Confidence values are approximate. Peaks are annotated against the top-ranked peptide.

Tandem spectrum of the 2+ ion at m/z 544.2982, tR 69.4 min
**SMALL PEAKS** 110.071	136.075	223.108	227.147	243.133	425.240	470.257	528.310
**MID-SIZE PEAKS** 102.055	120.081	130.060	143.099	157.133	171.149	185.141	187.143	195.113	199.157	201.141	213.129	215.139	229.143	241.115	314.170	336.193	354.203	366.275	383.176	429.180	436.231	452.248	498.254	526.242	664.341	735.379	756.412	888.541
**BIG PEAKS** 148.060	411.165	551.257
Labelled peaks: 102.055 (immonium E) | 148.060 (y1) | 187.143 (a2) | 215.139 (b2) | 243.133 (y2-H2O) | 314.170 (y3-H2O) | 528.310 (b5) | 756.412 (b7)
Peptide: TLLEAIDAIE (likely)
Neutral mass: 1086.582 Da

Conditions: Cleavage enzyme: trypsin.